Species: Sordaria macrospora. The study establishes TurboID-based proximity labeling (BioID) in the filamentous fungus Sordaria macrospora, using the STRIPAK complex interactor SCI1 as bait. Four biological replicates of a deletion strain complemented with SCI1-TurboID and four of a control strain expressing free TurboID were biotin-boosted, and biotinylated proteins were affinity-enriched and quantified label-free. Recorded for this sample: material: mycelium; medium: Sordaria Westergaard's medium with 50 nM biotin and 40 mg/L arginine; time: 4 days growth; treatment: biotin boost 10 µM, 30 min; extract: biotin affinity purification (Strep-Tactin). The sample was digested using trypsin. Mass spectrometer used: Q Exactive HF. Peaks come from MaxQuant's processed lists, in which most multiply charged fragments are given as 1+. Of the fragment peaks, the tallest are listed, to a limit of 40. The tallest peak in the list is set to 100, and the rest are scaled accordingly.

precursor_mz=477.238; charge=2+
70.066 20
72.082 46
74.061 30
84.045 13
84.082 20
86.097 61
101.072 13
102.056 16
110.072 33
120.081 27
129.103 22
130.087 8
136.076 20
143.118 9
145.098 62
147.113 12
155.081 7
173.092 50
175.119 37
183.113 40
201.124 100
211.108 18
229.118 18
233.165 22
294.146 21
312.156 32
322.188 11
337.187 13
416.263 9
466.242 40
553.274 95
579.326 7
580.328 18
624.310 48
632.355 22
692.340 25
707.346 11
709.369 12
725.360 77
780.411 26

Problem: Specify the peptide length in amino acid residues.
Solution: The peptide is 9 residues long.

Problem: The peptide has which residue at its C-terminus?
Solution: R (arginine).

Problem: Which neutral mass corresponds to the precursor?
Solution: 952.461 Da, where the mass equals 2 times (m/z − 1.00728).

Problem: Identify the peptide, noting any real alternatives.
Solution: EVTASGSFR, 99%

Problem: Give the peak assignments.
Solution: 72.08 = Imm-V; 74.06 = Imm-T; 84.05 = Imm-E-H2O; 102.06 = a1+; 120.08 = Imm-F; 145.10 = internal TA-CO; 155.08 = internal TA-H2O; 173.09 = internal TA; 175.12 = y1+; 201.12 = a2+; 211.11 = b2-H2O+; 229.12 = b2+; 312.16 = b3-H2O+; 322.19 = y2+; 466.24 = y4+; 553.27 = y5+; 624.31 = y6+; 707.35 = y7-H2O+; 725.36 = y7+

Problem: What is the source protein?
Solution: L-arabinitol 4-dehydrogenase (SMACR_01577, A0A8S9A1I1), residues 293 to 301.